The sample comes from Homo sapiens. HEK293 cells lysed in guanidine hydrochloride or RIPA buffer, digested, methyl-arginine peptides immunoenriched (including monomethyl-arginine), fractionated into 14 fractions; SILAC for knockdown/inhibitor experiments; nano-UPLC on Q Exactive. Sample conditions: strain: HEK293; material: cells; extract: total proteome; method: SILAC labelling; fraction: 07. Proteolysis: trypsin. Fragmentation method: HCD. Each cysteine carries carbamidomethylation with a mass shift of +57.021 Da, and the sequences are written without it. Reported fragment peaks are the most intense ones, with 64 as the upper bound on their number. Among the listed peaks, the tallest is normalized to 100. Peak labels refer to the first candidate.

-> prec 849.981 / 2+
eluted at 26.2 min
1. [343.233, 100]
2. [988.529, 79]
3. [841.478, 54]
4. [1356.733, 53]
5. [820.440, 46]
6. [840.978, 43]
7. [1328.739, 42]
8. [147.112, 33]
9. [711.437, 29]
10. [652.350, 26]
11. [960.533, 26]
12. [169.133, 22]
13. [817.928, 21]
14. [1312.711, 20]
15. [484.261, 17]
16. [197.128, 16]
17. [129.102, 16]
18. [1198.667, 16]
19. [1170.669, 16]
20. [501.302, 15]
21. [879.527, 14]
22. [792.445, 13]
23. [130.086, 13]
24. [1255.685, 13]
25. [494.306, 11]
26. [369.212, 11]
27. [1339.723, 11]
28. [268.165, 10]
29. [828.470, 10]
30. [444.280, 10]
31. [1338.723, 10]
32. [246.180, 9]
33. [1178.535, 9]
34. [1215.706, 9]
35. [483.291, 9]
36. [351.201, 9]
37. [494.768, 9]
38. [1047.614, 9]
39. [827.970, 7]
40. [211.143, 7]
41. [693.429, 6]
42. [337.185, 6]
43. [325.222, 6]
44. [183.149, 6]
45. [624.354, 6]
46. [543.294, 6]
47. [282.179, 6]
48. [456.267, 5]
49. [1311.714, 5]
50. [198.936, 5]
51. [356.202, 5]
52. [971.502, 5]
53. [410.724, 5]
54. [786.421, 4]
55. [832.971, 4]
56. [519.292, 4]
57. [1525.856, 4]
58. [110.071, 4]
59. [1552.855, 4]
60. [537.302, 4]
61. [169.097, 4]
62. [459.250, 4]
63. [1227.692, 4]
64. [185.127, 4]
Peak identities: {"147.112": "y1 +K", "246.180": "y2 +V", "343.233": "y3 +P", "444.280": "y4 +T", "501.302": "y5 +G", "711.437": "y7 +PL", "879.527": "y9 +PA", "1047.614": "y11 +PA", "1215.706": "y13 +PA", "356.202": "b3 +RAQ", "484.261": "b4 +Q", "652.350": "b6 +PA", "820.440": "b8 +PA", "410.724": "b8(2+)", "459.250": "b9(2+) +P", "988.529": "b10 +A", "494.768": "b10(2+)", "543.294": "b11(2+) +P", "1198.667": "b12 +L", "1255.685": "b13 +G", "1356.733": "b14 +T", "1552.855": "b16 +PV", "129.102": "y1-18", "130.086": "y1-17", "325.222": "y3-18", "483.291": "y5-18", "693.429": "y7-18", "971.502": "b10-17", "1338.723": "b14-18", "456.267": "a4", "624.354": "a6", "792.445": "a8", "960.533": "a10", "1170.669": "a12", "1227.692": "a13", "1328.739": "a14", "840.978": "p-18(2+)", "169.097": "PA internal", "169.133": "PV-28 internal", "183.149": "PL-28 internal", "197.128": "PV internal", "211.143": "PL internal", "268.165": "PLG internal", "282.179": "APL internal", "337.185": "PAPA internal", "369.212": "PLGT internal", "537.302": "PAPLGT internal", "841.478": "p-18(2+) 13C", "1339.723": "b14-18 13C"}
Best match: RAQQPAPAPAPLGTPVK [0.99]
Theoretical neutral mass: 1697.9577 Da | Matched intensity: 88% | Backbone bonds with an ion: 12 of 16 | Observed mass: 1697.947 Da